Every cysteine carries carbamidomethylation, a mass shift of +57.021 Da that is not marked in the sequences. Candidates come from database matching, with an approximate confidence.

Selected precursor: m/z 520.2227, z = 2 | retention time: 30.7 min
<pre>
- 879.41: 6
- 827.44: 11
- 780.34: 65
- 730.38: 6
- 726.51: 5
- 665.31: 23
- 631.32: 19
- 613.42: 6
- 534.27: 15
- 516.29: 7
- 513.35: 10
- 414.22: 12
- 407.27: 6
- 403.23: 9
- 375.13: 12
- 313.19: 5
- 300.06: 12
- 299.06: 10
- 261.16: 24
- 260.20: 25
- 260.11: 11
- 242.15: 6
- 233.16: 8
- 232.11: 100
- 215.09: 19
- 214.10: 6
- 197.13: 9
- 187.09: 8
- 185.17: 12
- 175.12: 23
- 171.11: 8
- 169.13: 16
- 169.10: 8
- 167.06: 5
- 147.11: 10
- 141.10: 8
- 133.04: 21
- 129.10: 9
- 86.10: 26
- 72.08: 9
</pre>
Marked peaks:
mz,ion
175.12,y1
403.23,y3
534.27,y4
665.31,y5
780.34,y6
879.41,y7
260.11,b2
375.13,b3
133.04,a1
232.11,a2
72.08,Imm-V
Best hit: CVDMMVER
Estimated confidence: firm, 99%
Modifications: only the fixed ones
Calculated monoisotopic mass: 1038.4297 Da
Mass error: +1.1 ppm
Intensity explained: 48%
Bonds covered: 6 of 7
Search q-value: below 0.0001
Protein match: Elongation factor G (fusA, Q0RRS4)
Observed mass: 1038.431 Da
Stretches of unproven order: V6-E7

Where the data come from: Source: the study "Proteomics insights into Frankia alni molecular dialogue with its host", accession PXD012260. The material is from Frankia alni ACN14a. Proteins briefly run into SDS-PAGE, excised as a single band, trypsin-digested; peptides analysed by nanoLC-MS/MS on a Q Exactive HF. Recorded for this sample: strain: ACN14a. Protease used: trypsin.